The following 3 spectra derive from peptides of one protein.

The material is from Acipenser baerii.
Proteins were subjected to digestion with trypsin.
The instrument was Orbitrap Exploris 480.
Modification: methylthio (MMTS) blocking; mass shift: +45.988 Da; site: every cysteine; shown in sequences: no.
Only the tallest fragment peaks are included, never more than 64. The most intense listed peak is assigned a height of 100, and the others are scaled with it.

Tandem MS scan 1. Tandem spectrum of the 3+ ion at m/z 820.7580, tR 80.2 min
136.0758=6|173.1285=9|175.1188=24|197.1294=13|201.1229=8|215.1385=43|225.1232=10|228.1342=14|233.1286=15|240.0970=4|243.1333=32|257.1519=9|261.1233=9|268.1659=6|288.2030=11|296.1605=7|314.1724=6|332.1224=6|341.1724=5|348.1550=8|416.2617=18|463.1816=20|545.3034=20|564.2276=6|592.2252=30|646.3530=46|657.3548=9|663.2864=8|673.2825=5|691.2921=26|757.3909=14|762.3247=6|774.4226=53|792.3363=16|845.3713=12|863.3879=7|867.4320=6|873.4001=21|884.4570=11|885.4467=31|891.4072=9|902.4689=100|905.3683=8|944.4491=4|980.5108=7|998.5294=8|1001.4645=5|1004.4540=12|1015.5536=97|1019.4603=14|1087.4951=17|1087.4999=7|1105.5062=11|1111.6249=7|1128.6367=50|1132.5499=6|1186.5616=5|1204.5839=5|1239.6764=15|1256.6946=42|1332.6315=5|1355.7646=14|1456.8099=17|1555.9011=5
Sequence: ELAPYSDEVTVQILQQTEQLR
Estimated confidence: confident, 99%
Could also be: none in contention
Explained peaks:
  175.1188 y1
  288.2030 y2
  416.2617 y3
  545.3034 y4
  646.3530 y5
  902.4689 y7
  1015.5536 y8
  1128.6367 y9
  1256.6946 y10
  1355.7646 y11
  1456.8099 y12
  243.1333 b2
  314.1724 b3
  1004.4540 b9
  1105.5062 b10
  1204.5839 b11
  1332.6315 b12
  757.3909 y6-NH3
  884.4570 y7-H2O
  885.4467 y7-NH3
  998.5294 y8-NH3
  1239.6764 y10-NH3
  225.1232 b2-H2O
  296.1605 b3-H2O
  1087.4951 b10-H2O
  1186.5616 b11-H2O
  215.1385 a2
  173.1285 internal VT-CO
  201.1229 internal VT
  228.1342 internal VQ
  233.1286 internal PY-CO
  261.1233 internal PY
  348.1550 internal PYS
  463.1816 internal PYSD
  592.2252 internal PYSDE
  691.2921 internal PYSDEV
  136.0758 imm. Y

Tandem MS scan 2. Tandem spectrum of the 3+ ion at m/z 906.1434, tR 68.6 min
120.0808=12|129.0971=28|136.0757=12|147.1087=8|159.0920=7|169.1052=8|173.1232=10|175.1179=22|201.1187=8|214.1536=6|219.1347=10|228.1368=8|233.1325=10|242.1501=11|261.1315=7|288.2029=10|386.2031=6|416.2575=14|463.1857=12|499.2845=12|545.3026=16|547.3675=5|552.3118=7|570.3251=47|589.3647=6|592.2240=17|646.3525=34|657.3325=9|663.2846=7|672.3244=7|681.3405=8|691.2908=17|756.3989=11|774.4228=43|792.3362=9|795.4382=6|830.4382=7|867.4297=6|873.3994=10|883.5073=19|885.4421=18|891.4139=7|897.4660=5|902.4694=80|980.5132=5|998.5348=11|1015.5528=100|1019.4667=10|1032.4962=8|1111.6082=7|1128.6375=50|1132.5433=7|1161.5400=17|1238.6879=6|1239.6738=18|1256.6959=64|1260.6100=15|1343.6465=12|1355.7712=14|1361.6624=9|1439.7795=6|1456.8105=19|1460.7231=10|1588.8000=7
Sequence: GAKELAPYSDEVTVQILQQTEQLR
Estimated confidence: confident, 99%
Could also be: none in contention
Explained peaks:
  175.1179 y1
  288.2029 y2
  416.2575 y3
  545.3026 y4
  646.3525 y5
  902.4694 y7
  1015.5528 y8
  1128.6375 y9
  1256.6959 y10
  1355.7712 y11
  1456.8105 y12
  386.2031 b4
  499.2845 b5
  570.3251 b6
  830.4382 b8
  1032.4962 b10
  1161.5400 b11
  1260.6100 b12
  1361.6624 b13
  681.3405 b13^2
  1460.7231 b14
  1588.8000 b15
  756.3989 y6-H2O
  885.4421 y7-NH3
  998.5348 y8-NH3
  1111.6082 y9-NH3
  1238.6879 y10-H2O
  1239.6738 y10-NH3
  1439.7795 y12-NH3
  120.0808 b3-H2O^2
  552.3118 b6-H2O
  1343.6465 b13-H2O
  672.3244 b13-H2O^2
  214.1536 internal QI-CO
  242.1501 internal QI
  463.1857 internal PYSD
  592.2240 internal PYSDE
  691.2908 internal PYSDEV
  136.0757 imm. Y

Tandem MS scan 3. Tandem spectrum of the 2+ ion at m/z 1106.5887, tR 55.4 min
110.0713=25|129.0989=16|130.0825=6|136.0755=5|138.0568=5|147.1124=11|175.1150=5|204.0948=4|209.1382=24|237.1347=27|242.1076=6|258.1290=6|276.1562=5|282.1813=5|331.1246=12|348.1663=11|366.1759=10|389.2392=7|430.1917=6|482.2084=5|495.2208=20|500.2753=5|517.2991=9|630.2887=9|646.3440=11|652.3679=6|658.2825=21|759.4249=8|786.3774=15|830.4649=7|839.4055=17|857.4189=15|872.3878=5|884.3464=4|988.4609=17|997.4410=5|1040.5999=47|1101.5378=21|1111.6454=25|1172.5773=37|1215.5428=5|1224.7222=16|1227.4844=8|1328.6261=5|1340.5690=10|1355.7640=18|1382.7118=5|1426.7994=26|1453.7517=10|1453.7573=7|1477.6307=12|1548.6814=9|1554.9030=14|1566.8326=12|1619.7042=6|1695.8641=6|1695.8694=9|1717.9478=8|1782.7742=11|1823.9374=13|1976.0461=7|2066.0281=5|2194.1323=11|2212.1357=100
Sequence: HVEEYKAMLAPLALEQLEK
Estimated confidence: confident, 99%
Could also be: none in contention
Explained peaks:
  147.1124 y1
  276.1562 y2
  389.2392 y3
  517.2991 y4
  646.3440 y5
  759.4249 y6
  830.4649 y7
  1040.5999 y9
  1111.6454 y10
  1224.7222 y11
  1355.7640 y12
  1426.7994 y13
  1554.9030 y14
  1717.9478 y15
  1976.0461 y17
  237.1347 b2
  366.1759 b3
  495.2208 b4
  658.2825 b5
  786.3774 b6
  857.4189 b7
  988.4609 b8
  1101.5378 b9
  1172.5773 b10
  1382.7118 b12
  1453.7517 b13
  1566.8326 b14
  1695.8694 b15
  1823.9374 b16
  500.2753 y4-NH3
  348.1663 b3-H2O
  839.4055 b7-H2O
  209.1382 a2
  630.2887 a5
  282.1813 internal LAP
  652.3679 internal PLALEQ
  110.0713 imm. H
  136.0755 imm. Y

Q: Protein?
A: Apolipoprotein A-I (EOD39_20374, A0A444UVN0, Acipenser ruthenus).

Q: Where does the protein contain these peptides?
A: GAKELAPYSDEVTVQILQQTEQLR (103-126), ELAPYSDEVTVQILQQTEQLR (106-126), HVEEYKAMLAPLALEQLEK (154-172).

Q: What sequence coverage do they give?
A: Residue count: 43 covered of 285 total (15%).